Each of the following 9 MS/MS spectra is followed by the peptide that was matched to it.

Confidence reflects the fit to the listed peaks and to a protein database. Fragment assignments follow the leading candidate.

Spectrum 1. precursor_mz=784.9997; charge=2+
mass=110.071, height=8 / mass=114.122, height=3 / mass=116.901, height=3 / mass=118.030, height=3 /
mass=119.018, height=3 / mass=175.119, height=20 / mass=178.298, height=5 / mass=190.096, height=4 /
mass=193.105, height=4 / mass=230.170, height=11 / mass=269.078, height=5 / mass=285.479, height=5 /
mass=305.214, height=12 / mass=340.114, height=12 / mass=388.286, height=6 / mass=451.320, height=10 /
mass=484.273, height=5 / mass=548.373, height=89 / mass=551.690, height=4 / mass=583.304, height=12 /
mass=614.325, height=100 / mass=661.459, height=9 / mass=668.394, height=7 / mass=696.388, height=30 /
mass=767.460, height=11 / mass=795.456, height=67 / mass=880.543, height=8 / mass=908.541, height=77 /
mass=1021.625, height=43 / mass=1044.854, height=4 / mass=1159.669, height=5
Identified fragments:
451.32,y1 +K(+304.21)
548.37,y2 +P
661.46,y3 +L
696.39,b3 +(+304.21)-YVE
795.46,b4 +V
908.54,b5 +I
1021.63,b6 +L
668.39,a3
767.46,a4
880.54,a5
305.21,whole tag
Candidate sequences:
1) (+304.21)-YVEVILPK(+304.21) - 95%
Modified residues: a TMTpro tag on the N-terminus and a TMTpro tag on K8 | Backbone bonds with an ion: 5 of 7 | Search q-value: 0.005

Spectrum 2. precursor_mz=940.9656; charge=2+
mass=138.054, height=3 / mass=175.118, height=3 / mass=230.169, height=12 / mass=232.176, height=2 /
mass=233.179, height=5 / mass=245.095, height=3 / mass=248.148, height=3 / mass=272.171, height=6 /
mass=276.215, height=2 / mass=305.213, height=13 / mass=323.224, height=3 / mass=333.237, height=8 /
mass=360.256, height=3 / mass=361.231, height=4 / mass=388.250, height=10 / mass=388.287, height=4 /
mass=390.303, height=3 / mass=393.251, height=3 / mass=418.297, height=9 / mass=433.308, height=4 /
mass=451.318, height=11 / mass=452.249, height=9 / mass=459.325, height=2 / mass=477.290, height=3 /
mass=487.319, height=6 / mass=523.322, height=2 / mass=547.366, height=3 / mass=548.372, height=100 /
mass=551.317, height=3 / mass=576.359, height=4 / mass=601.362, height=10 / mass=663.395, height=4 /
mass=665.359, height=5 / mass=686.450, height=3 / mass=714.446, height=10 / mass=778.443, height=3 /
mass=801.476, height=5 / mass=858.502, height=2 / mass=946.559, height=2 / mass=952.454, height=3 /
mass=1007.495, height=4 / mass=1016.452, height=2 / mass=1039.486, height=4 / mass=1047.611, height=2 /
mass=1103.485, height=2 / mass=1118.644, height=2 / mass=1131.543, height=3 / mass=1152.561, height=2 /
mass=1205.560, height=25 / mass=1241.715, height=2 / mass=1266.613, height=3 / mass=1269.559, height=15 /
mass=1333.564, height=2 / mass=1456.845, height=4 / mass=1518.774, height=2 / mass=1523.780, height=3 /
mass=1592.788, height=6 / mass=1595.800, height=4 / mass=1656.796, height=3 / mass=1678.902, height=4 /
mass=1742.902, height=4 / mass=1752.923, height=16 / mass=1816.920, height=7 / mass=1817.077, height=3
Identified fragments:
451.32,y1 +K[+304.2071]
548.37,y2 +P
663.40,y3 +D
1016.45,y6 +GC[+45.9877]M[+15.9949]
1103.49,y7 +S
452.25,b1 +[+304.2071]-M[+15.9949]
551.32,b2 +V
665.36,b3 +N
778.44,b4 +L
1333.56,b9
433.31,y1-H2O
952.45,y6-CH4SO
1039.49,y7-CH4SO
1152.56,y8-CH4SO
1266.61,y9-CH4SO
487.32,b2-CH4SO
601.36,b3-CH4SO
714.45,b4-CH4SO
801.48,b5-CH4SO
858.50,b6-CH4SO
1007.50,b7-CH4SO
1269.56,b9-CH4SO
523.32,a2
305.21,whole tag
Candidate sequences:
1) [+304.2071]-M[+15.9949]VNLSGC[+45.9877]M[+15.9949]DPK[+304.2071] - 90%

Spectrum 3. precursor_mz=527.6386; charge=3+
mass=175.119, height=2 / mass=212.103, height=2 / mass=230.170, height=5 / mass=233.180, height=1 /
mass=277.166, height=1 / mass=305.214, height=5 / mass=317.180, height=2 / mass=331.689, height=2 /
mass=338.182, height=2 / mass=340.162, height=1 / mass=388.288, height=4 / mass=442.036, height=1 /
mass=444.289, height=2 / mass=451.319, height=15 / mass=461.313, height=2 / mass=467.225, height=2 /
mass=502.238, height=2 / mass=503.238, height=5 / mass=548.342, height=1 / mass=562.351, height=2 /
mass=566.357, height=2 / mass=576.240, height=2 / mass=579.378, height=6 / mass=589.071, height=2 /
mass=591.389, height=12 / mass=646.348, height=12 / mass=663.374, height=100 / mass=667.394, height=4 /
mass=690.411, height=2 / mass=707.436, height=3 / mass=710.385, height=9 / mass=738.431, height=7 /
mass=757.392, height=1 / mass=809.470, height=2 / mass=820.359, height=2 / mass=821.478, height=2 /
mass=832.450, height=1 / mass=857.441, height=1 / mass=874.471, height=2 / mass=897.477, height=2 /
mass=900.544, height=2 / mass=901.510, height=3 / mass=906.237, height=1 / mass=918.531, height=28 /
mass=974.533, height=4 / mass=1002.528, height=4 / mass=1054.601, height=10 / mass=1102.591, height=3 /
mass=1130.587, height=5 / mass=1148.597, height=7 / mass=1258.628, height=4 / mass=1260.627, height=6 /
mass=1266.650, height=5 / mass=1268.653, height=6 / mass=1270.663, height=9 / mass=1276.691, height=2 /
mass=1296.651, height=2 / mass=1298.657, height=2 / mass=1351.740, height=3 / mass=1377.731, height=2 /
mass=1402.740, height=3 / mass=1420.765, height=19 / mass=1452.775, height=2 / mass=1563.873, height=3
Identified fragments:
451.32,y1 +K(+304.21)
579.38,y2 +Q
707.44,y3 +Q
821.48,y4 +N
918.53,y5 +P
461.31,b1 +(+304.21)-R
548.34,b2 +S
663.37,b3 +D
874.47,b5 +PN
1002.53,b6 +Q
1130.59,b7 +Q
562.35,y2-NH3
690.41,y3-NH3
901.51,y5-NH3
646.35,b3-NH3
857.44,b5-NH3
974.53,a6
1102.59,a7
212.10,int. PN
340.16,int. PNQ
305.21,whole tag
Candidate sequences:
1) (+304.21)-RSDPNQQK(+304.21) - 99%
Modified residues: a TMTpro tag on the N-terminus and a TMTpro tag on K8 | Backbone bonds with an ion: 7 of 7 | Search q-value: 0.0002

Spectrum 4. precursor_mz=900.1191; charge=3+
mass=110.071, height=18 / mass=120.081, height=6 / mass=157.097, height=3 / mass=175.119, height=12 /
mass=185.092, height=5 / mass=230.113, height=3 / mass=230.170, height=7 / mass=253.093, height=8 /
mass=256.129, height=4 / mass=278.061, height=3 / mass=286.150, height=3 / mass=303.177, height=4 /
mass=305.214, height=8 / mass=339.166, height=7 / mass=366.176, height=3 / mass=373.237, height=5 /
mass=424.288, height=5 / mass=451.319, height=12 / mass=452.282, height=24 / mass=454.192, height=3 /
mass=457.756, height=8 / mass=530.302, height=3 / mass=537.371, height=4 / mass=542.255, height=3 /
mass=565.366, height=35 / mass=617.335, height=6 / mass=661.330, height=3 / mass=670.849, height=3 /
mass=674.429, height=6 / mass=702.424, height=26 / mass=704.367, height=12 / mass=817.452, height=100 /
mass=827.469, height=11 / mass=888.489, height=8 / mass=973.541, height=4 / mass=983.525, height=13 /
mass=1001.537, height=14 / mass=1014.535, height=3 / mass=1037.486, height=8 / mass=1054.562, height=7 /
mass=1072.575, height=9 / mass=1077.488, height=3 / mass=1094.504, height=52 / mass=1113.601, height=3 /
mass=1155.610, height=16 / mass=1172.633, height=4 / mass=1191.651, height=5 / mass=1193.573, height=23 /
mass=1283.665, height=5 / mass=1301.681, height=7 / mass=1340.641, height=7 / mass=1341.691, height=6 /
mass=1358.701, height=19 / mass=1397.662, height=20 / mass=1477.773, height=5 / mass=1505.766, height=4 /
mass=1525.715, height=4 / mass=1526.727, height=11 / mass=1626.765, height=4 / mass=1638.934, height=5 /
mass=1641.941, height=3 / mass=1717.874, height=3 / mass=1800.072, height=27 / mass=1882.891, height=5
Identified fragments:
175.12,y1 +R
303.18,y2 +Q
530.30,y4 +NI
617.34,y5 +S
704.37,y6 +S
888.49,y8 +AL
1037.49,y9 +C[+45.9877]
1094.50,y10 +G
1193.57,y11 +V
1340.64,y12 +F
1397.66,y13 +G
1525.72,y14 +Q
1626.77,y15 +T
452.28,b1 +[+304.2071]-F
565.37,b2 +L
702.42,b3 +H
817.45,b4 +D
457.76,b5++ +P
1001.54,b6 +S
1072.58,b7 +A
1301.68,b9 +TQ
1358.70,b10 +G
1505.77,b11 +F
286.15,y2-NH3
1077.49,y10-NH3
983.53,b6-H2O
1054.56,b7-H2O
1155.61,b8-H2O
1283.67,b9-H2O
670.85,b10-H2O++
424.29,a1
537.37,a2
674.43,a3
973.54,a6
1477.77,a11
157.10,int. VG
185.09,int. PS
230.11,int. TQ
253.09,int. HD
256.13,int. PSA
278.06,int. GC[+45.9877]A
366.18,int. LHD
542.26,int. PSATQG
110.07,H immonium
120.08,F immonium
305.21,whole tag
Candidate sequences:
1) [+304.2071]-FLHDPSATQGFVGC[+45.9877]ALSSNIQR - 90%

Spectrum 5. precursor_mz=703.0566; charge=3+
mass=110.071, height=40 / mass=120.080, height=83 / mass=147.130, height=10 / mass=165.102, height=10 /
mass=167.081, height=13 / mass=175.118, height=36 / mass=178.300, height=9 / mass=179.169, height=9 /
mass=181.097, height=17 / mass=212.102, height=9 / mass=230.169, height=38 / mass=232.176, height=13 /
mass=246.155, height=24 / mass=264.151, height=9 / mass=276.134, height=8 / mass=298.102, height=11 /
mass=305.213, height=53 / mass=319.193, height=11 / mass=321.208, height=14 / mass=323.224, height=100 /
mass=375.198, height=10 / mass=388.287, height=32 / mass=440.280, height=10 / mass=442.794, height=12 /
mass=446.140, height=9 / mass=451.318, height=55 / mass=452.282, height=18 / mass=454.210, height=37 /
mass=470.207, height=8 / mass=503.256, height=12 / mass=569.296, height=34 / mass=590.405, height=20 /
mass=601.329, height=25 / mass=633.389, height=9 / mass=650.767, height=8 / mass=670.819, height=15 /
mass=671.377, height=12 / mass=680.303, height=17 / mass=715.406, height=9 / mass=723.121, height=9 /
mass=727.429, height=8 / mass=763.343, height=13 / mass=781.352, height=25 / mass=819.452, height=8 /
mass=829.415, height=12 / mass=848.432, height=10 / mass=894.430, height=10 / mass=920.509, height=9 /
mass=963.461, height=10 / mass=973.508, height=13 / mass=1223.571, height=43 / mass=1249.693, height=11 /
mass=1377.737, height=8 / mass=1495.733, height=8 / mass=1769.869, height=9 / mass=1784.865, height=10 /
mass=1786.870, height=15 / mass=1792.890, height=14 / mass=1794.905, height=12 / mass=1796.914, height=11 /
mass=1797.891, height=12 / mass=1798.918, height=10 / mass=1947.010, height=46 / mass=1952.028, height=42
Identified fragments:
451.32,y1 +K[+304.2071]
727.43,y3 +FE
963.46,y5 +C[+45.9877]S
1223.57,y7 +PY
452.28,b1 +[+304.2071]-F
442.79,b2++ +K[+304.2071]
120.08,F immonium
305.21,whole tag
Candidate sequences:
1) [+304.2071]-FK[+304.2071]PYC[+45.9877]SFEK[+304.2071] - 90%

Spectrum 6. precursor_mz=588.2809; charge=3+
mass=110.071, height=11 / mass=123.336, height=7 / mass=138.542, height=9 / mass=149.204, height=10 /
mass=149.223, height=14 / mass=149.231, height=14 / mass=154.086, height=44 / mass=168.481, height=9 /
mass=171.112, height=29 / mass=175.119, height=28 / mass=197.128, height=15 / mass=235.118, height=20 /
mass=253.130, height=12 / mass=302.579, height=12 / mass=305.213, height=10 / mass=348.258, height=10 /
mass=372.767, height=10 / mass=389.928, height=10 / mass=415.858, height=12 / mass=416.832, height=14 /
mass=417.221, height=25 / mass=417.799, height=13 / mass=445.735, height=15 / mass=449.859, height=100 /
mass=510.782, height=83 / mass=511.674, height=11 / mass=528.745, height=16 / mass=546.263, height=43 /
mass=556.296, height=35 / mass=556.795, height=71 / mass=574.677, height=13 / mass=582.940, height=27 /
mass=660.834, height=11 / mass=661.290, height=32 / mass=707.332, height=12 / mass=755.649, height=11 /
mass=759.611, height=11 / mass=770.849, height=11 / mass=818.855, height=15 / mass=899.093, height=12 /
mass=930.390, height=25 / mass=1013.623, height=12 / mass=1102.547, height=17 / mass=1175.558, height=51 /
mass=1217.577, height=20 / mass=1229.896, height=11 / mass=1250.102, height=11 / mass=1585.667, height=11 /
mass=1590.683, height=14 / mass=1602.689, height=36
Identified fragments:
175.12,y1 +R
417.22,y3 +QN
546.26,y4 +E
661.29,y5 +D
930.39,y8 +GPD
445.74,b5++
1102.55,b7 +PD
1217.58,b8 +D
305.21,whole tag
Candidate sequences:
1) (+304.21)-ERNEGPDDEQNR - 99%
Modified residues: a TMTpro tag on the N-terminus | Backbone bonds with an ion: 6 of 11 | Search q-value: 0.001

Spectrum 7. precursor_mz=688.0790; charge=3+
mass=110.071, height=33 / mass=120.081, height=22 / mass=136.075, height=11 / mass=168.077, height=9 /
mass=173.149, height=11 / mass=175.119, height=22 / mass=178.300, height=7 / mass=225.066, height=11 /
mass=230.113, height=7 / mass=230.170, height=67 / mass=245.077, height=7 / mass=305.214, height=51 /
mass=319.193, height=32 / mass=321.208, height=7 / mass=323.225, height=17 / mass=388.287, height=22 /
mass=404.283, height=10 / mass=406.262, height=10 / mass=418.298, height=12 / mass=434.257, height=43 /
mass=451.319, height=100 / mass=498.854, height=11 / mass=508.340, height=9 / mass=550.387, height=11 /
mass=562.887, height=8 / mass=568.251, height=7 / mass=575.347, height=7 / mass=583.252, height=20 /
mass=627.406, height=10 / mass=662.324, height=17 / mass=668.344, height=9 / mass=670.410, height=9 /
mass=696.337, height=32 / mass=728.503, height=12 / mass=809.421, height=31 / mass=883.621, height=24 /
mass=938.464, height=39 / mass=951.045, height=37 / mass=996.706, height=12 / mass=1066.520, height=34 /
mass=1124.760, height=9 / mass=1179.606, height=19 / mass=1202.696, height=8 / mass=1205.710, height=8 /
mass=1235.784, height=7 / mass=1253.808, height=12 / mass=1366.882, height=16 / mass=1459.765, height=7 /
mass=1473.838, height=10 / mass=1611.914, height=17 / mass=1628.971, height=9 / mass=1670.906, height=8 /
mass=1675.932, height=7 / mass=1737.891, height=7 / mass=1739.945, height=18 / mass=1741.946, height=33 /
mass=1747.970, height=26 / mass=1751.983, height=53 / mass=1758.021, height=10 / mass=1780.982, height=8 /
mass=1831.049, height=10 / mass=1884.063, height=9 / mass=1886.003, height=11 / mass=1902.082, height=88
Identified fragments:
451.32,y1 +K[+304.2071]
883.62,y2 +K[+304.2071]
996.71,y3 +I
498.85,y3++
1124.76,y4 +Q
562.89,y4++
1253.81,y5 +E
627.41,y5++
1366.88,y6 +L
1628.97,y8 +C[+45.9877]L
434.26,b1 +[+304.2071]-E
583.25,b2 +C[+45.9877]
696.34,b3 +L
809.42,b4 +L
938.46,b5 +E
1066.52,b6 +Q
1179.61,b7 +I
1611.91,b8 +K[+304.2071]
1235.78,y5-H2O
406.26,a1
668.34,a3
305.21,whole tag
Candidate sequences:
1) [+304.2071]-EC[+45.9877]LLEQIK[+304.2071]K[+304.2071] - 90%

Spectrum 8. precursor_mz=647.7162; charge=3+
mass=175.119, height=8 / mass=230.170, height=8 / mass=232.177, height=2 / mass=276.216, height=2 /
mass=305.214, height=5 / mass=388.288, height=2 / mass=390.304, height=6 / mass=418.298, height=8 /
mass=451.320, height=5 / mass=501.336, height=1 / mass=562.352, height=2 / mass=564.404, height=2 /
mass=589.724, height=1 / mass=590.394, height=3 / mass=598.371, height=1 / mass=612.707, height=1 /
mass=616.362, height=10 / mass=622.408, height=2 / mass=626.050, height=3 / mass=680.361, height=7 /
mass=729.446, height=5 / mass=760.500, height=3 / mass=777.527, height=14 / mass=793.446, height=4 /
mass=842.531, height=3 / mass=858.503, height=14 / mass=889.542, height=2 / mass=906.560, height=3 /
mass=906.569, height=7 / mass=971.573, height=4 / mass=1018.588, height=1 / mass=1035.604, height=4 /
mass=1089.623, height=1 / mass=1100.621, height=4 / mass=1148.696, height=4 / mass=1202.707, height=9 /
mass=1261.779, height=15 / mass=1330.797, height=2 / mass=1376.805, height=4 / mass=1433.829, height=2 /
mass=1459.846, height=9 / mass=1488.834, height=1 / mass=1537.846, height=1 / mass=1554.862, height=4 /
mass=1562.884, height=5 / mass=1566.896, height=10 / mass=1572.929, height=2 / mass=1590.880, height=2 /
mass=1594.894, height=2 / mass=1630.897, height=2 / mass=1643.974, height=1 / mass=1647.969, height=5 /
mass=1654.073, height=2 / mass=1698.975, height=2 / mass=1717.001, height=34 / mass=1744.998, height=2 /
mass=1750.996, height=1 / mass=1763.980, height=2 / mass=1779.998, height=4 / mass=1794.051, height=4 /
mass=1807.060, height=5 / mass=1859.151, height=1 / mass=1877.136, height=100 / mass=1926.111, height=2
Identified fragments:
175.12,y1 +R
777.53,y4 +GLK(+304.21)
906.57,y5 +E
1035.60,y6 +E
1148.70,y7 +L
1261.78,y8 +L
1376.81,y9 +D
418.30,b1 +(+304.21)-L
680.36,b3 +M(+15.99)D
793.45,b4 +L
590.39,y2-NH3
760.50,y4-NH3
889.54,y5-NH3
1018.59,y6-NH3
1459.85,y10-CH4SO
501.34,b2-CH4SO
616.36,b3-CH4SO
729.45,b4-CH4SO
842.53,b5-CH4SO
971.57,b6-CH4SO
1100.62,b7-CH4SO
390.30,a1
305.21,whole tag
Candidate sequences:
1) (+304.21)-LM(+15.99)DLLEEGLK(+304.21)R - 99%
Modified residues: a TMTpro tag on the N-terminus, oxidation on M2 and a TMTpro tag on K10 | Backbone bonds with an ion: 8 of 10 | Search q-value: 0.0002

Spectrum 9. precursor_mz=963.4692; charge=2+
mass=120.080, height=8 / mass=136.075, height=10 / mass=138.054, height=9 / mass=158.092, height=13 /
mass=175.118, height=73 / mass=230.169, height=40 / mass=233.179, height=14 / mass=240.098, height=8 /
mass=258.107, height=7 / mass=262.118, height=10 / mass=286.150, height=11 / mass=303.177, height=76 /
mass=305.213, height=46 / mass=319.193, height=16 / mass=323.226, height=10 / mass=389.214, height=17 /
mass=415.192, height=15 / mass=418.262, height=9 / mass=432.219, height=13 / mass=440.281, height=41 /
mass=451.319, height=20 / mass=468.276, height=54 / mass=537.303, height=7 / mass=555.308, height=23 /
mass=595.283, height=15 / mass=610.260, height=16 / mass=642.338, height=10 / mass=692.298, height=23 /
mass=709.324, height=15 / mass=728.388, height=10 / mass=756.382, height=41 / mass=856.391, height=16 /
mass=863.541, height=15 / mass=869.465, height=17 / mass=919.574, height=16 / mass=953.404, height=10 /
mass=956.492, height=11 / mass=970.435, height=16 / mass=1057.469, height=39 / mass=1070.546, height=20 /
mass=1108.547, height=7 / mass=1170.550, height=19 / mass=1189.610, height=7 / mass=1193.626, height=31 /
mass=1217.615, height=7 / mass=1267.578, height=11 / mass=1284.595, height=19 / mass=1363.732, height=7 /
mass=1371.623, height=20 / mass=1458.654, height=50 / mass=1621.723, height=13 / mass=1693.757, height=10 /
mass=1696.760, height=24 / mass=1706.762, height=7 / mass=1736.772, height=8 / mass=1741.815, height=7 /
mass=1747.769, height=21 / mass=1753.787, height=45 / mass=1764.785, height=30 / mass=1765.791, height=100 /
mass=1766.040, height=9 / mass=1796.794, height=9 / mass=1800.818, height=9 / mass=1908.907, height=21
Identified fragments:
175.12,y1 +R
303.18,y2 +Q
432.22,y3 +E
595.28,y4 +Y
709.32,y5 +N
856.39,y6 +F
970.44,y7 +N
1057.47,y8 +S
1170.55,y9 +L
1284.60,y10 +N
1371.62,y11 +S
1458.65,y12 +S
468.28,b1 +(+304.21)-Y
555.31,b2 +S
642.34,b3 +S
756.38,b4 +N
869.47,b5 +L
956.49,b6 +S
1070.55,b7 +N
1217.62,b8 +F
158.09,y1-NH3
286.15,y2-NH3
415.19,y3-NH3
692.30,y5-NH3
953.40,y7-NH3
1267.58,y10-NH3
537.30,b2-H2O
440.28,a1
728.39,a4
1189.61,a8
240.10,int. EQ-H2O
258.11,int. EQ
262.12,int. NF
120.08,F immonium
136.08,Y immonium
305.21,whole tag
Candidate sequences:
1) (+304.21)-YSSNLSNFNYEQR - 99%
Modified residues: a TMTpro tag on the N-terminus | Backbone bonds with an ion: 12 of 12 | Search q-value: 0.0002

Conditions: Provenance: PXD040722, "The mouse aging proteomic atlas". Sample: Mus musculus. Digestion: trypsin. MS/MS acquired on Orbitrap Fusion Lumos.